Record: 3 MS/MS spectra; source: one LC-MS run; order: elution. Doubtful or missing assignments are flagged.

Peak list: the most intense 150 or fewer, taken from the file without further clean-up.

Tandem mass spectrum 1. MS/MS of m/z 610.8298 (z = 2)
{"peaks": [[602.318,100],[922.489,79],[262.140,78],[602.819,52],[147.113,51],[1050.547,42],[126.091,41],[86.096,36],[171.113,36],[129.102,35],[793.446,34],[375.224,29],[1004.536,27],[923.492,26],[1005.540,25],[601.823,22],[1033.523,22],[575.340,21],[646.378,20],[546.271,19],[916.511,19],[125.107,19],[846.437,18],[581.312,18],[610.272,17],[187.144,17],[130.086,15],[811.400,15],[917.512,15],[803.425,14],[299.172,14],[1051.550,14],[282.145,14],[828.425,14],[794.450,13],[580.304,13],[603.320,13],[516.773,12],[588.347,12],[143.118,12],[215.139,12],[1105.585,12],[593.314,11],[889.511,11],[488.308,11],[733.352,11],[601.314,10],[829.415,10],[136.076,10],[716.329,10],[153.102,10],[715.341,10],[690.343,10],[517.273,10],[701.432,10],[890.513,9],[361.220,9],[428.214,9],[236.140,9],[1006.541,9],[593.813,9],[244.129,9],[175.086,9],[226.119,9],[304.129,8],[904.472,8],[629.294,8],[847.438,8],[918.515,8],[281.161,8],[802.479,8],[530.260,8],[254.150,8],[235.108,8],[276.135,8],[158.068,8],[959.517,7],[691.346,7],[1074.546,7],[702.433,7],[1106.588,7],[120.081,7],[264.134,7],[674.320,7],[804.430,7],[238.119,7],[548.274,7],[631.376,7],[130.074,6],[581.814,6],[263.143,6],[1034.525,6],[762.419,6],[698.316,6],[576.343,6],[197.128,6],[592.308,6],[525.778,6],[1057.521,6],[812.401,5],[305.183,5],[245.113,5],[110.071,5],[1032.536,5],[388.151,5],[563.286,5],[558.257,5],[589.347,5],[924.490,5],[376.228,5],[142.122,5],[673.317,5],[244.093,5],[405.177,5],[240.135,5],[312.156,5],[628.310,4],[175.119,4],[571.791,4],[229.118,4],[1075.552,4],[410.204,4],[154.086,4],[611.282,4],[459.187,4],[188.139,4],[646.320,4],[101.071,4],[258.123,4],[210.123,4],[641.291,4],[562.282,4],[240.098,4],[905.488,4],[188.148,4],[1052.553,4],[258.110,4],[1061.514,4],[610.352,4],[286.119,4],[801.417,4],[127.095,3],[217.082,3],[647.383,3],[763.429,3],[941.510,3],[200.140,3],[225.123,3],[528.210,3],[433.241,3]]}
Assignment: (ac)-KQEFASLIDK, probability 90%
Fragment matches: [(147.113, "y1"), (262.140, "y2"), (375.224, "y3"), (488.308, "y4"), (575.340, "y5"), (646.378, "y6"), (793.446, "y7"), (922.489, "y8"), (1050.547, "y9"), (525.778, "y9²⁺"), (171.113, "b1"), (299.172, "b2"), (428.214, "b3"), (646.320, "b5"), (733.352, "b6"), (846.437, "b7"), (959.517, "b8"), (1074.546, "b9"), (129.102, "y1-H2O"), (130.086, "y1-NH3"), (244.129, "y2-H2O"), (245.113, "y2-NH3"), (904.472, "y8-H2O"), (1032.536, "y9-H2O"), (1033.523, "y9-NH3"), (516.773, "y9-H2O²⁺"), (281.161, "b2-H2O"), (282.145, "b2-NH3"), (410.204, "b3-H2O"), (558.257, "b4-NH3"), (628.310, "b5-H2O"), (629.294, "b5-NH3"), (715.341, "b6-H2O"), (716.329, "b6-NH3"), (828.425, "b7-H2O"), (829.415, "b7-NH3"), (941.510, "b8-H2O"), (1057.521, "b9-NH3"), (143.118, "a1"), (601.823, "prec-H2O²⁺"), (602.318, "prec-NH3²⁺"), (229.118, "int(ID)"), (240.098, "int(QE-H2O)"), (258.110, "int(QE)"), (405.177, "int(QEF)"), (86.096, "L/I immonium"), (101.071, "Q immonium"), (120.081, "F immonium"), (263.143, "y2 13C"), (376.228, "y3 13C"), (517.273, "y9-H2O²⁺ 13C"), (576.343, "y5 13C"), (602.819, "prec-NH3²⁺ 13C"), (603.320, "prec-NH3²⁺ 13C2"), (647.383, "y6 13C"), (794.450, "y7 13C"), (847.438, "b7 13C"), (923.492, "y8 13C"), (924.490, "y8 13C2"), (1034.525, "y9-NH3 13C"), (1051.550, "y9 13C"), (1052.553, "y9 13C2"), (1075.552, "b9 13C")]

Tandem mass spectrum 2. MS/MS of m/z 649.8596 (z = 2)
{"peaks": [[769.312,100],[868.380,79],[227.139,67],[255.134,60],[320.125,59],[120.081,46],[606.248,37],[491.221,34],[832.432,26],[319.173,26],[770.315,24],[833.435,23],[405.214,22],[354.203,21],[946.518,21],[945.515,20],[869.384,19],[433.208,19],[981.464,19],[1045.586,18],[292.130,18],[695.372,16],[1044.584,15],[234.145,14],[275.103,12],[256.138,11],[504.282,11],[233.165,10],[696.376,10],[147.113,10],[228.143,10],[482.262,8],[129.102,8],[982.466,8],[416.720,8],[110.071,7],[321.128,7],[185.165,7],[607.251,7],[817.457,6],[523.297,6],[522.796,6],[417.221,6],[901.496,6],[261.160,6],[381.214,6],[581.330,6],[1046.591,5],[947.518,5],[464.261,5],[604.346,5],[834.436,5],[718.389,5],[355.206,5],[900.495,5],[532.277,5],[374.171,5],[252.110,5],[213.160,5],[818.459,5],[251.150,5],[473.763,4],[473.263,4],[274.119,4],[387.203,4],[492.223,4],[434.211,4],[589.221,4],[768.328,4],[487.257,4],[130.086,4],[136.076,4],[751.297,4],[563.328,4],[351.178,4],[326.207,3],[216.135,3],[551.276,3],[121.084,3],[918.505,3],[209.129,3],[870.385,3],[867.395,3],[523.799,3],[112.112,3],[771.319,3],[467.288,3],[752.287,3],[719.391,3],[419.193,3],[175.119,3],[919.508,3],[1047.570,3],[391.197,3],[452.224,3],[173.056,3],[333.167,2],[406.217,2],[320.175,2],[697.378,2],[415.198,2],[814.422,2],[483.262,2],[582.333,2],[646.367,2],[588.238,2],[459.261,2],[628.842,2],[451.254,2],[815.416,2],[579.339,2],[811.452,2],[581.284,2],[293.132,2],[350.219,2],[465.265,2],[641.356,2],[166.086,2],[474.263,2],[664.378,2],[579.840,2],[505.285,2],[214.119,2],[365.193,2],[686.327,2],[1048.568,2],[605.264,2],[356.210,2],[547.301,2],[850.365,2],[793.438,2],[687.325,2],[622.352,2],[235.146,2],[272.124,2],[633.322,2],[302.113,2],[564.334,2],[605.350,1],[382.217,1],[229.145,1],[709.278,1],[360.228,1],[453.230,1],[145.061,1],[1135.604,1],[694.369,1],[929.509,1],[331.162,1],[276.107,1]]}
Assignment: (+26)-DIVLHNVTFSK, probability 80%
Fragment matches: [(147.113, "y1"), (234.145, "y2"), (381.214, "y3"), (482.262, "y4"), (581.330, "y5"), (695.372, "y6"), (832.432, "y7"), (416.720, "y7²⁺"), (945.515, "y8"), (473.263, "y8²⁺"), (1044.584, "y9"), (522.796, "y9²⁺"), (579.339, "y10²⁺"), (255.134, "b2"), (354.203, "b3"), (467.288, "b4"), (604.346, "b5"), (718.389, "b6"), (817.457, "b7"), (918.505, "b8"), (129.102, "y1-H2O"), (130.086, "y1-NH3"), (216.135, "y2-H2O"), (814.422, "y7-H2O"), (464.261, "y8-H2O²⁺"), (900.495, "b8-H2O"), (1047.570, "b9-H2O"), (227.139, "a2"), (326.207, "a3"), (350.219, "int(VLH)"), (351.178, "int(HNV)"), (365.193, "int(LHN)"), (452.224, "int(HNVT)"), (110.071, "H immonium"), (120.081, "F immonium"), (121.084, "F immonium 13C"), (228.143, "a2 13C"), (229.145, "a2 13C2"), (235.146, "y2 13C"), (256.138, "b2 13C"), (355.206, "b3 13C"), (356.210, "b3 13C2"), (382.217, "y3 13C"), (417.221, "y7²⁺ 13C"), (453.230, "int(HNVT) 13C"), (473.763, "y8²⁺ 13C"), (474.263, "y8²⁺ 13C2"), (483.262, "y4 13C"), (523.297, "y9²⁺ 13C"), (523.799, "y9²⁺ 13C2"), (579.840, "y10²⁺ 13C"), (582.333, "y5 13C"), (605.350, "b5 13C"), (696.376, "y6 13C"), (697.378, "y6 13C2"), (719.391, "b6 13C"), (818.459, "b7 13C"), (833.435, "y7 13C"), (834.436, "y7 13C2"), (919.508, "b8 13C"), (946.518, "y8 13C"), (947.518, "y8 13C2"), (1045.586, "y9 13C"), (1046.591, "y9 13C2"), (1048.568, "b9-H2O 13C")]

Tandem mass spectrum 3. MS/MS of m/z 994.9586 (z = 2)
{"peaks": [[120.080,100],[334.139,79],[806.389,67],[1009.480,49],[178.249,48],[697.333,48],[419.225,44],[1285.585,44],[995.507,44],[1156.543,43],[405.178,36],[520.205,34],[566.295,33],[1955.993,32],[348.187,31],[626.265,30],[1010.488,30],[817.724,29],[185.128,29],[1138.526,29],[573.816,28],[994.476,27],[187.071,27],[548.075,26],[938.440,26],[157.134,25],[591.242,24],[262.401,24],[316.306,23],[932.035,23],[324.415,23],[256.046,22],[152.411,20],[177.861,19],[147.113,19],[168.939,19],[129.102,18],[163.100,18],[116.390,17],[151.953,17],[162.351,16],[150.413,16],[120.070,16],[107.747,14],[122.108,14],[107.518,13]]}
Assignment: ADFADALEFAN(-nh3)KM(ox)FAGSGK, probability 70%
Fragment matches: [(147.113, "y1"), (348.187, "y4"), (419.225, "y5"), (566.295, "y6"), (938.440, "y9"), (1009.480, "y10"), (1156.543, "y11"), (1285.585, "y12"), (187.071, "b2"), (334.139, "b3"), (405.178, "b4"), (520.205, "b5"), (591.242, "b6"), (129.102, "y1-H2O"), (1138.526, "y11-H2O"), (157.134, "int(AL-CO)"), (185.128, "int(AL)"), (120.080, "F immonium"), (1010.488, "y10 13C")]

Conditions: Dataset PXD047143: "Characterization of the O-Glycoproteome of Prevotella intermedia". The sample was obtained from Prevotella intermedia ATCC 25611 = DSM 20706. Sample details: strain: ATCC 25611. Cleavage enzyme: trypsin. Acquisition was done on Orbitrap Fusion Lumos.